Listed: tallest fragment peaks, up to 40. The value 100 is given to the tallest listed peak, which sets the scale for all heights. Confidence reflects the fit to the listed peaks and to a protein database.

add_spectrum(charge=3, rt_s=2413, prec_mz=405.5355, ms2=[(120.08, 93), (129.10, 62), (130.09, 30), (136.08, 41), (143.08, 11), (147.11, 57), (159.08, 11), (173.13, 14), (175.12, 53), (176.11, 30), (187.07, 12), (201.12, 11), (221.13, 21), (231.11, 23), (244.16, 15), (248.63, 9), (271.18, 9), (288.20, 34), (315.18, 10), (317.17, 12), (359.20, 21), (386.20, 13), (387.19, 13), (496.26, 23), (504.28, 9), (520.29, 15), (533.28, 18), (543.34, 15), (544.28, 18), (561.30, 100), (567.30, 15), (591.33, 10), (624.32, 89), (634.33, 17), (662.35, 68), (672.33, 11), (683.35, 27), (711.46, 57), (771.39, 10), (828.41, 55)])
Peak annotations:
m/z 175.12: y1+
m/z 359.20: y3+
m/z 496.26: y4+
m/z 248.63: y4++
m/z 567.30: y5+
m/z 624.32: y6+
m/z 771.39: y7+
m/z 828.41: y8+
m/z 201.12: b2+
m/z 173.13: a2+
m/z 120.08: F immonium
Sequence: LSGEGFGAHSPR
Estimated probability: 0.99
Calculated mass: 1213.5840 Da
Error: +0.6 ppm
Backbone bonds with an ion: 8 of 11
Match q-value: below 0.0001
Neutral mass: 1213.585 Da
Order taken from the database: L1-S2, G3-E4, S10-P11

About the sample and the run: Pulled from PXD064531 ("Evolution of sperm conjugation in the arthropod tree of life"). Sample conditions: organism: Cuerna striata; material: spermatostyles (pooled from several males); extract: SDS-PAGE gel slice, in-gel tryptic digest; fraction: gel slice 2. Digestion enzyme: trypsin. Measured on Orbitrap Fusion Lumos.